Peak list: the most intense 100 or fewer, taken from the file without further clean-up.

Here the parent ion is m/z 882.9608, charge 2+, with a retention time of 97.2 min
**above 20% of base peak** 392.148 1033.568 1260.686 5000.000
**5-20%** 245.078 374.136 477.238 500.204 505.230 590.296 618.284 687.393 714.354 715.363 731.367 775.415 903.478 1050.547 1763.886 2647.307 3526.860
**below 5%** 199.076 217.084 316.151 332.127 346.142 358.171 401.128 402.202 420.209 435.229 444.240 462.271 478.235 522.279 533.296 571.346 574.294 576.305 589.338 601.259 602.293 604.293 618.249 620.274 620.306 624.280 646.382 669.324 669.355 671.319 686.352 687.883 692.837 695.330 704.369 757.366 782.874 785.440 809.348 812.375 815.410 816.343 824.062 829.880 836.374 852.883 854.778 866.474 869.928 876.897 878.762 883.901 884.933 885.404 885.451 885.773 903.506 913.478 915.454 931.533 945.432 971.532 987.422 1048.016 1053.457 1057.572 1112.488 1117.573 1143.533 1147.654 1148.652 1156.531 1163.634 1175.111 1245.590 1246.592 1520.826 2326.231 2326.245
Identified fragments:
420.209 → y4
533.296 → y5 +I
646.382 → y6 +L
775.415 → y7 +E
903.478 → y8 +Q
1050.547 → y9 +F
1163.634 → y10 +I
1260.686 → y11 +P
687.393 → y12²⁺ +L
1520.826 → y13 +F
245.078 → b2 +ED
392.148 → b3 +F
505.230 → b4 +L
602.293 → b5 +P
402.202 → y4-H2O
885.451 → y8-H2O
374.136 → b3-H2O
217.084 → a2
477.238 → a4
ID: EDFLPIFQELIESGK, confident, 99%
Elemental formula: C82H125N17O26 | Share of listed intensity explained: 44% | Cleavages seen: 10 of 14 | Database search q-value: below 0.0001 | Protein: N-acetyltransferase domain-containing protein (XAT740_LOCUS34437, A0A815L927) | Measured neutral mass: 1763.907 Da

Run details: The specimen is from Adineta vaga. The sample: material: whole animal soluble protein extract. Enzyme used for proteolysis: trypsin. Source instrument: timsTOF Pro.